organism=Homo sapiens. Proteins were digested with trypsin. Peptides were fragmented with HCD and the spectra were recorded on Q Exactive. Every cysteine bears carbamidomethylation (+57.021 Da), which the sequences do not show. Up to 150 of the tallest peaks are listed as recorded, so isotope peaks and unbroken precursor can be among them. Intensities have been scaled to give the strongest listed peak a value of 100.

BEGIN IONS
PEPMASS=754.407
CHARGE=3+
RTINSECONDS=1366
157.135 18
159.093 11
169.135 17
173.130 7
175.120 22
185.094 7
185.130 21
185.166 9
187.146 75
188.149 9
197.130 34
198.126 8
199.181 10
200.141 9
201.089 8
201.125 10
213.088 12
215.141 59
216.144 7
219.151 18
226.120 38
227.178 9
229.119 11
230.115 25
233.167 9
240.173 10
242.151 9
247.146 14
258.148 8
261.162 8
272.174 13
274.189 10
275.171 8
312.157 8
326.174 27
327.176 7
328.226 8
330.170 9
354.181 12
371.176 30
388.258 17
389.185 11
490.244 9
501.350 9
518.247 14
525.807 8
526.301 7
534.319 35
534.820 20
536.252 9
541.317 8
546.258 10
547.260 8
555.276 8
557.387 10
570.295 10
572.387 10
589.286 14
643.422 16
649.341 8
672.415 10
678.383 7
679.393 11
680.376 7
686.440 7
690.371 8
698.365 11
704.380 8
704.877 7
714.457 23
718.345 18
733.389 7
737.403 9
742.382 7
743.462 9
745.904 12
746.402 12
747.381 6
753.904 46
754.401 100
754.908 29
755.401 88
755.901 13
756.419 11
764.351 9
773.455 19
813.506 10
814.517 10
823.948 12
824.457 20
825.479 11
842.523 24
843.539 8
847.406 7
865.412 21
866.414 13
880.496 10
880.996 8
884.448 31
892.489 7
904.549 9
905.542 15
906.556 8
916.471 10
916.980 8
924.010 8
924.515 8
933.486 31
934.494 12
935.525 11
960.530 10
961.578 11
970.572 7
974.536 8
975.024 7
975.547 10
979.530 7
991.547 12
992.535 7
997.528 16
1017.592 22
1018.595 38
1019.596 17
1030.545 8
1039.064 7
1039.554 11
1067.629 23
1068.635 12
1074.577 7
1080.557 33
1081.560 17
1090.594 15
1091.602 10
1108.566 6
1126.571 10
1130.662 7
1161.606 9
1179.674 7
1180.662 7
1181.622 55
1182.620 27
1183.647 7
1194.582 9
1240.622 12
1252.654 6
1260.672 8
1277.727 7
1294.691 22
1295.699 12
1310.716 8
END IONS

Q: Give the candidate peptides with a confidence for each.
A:
#1 ITDPQYFLDTPQQAAAILQK (0.99)

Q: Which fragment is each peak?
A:
275.17: y2 +QK
388.26: y3 +L
501.35: y4 +I
572.39: y5 +A
643.42: y6 +A
714.46: y7 +A
842.52: y8 +Q
970.57: y9 +Q
1067.63: y10 +P
534.32: y10^2
1074.58: y19^2
215.14: b2 +IT
330.17: b3 +D
555.28: b5 +PQ
718.35: b6 +Y
865.41: b7 +F
1194.58: b10 +LDT
258.15: y2-17
825.48: y8-17
525.81: y10-17^2
690.37: y13-17^2
197.13: b2-18
312.16: b3-18
847.41: b7-18
187.15: a2
754.40: precursor^3
354.18: int(PQQ)
389.19: int(PQY)
536.25: int(PQYF)
649.34: int(PQYFL)
188.15: a2 iso1
216.14: b2 iso1
534.82: y10^2 iso1
866.41: b7 iso1
1068.64: y10 iso1

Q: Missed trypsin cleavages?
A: It has none.

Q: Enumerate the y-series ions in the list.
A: y2, y3, y4, y5, y6, y7, y8, y9, y10 and y19.

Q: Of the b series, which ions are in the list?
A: b2, b3, b5, b6, b7 and b10.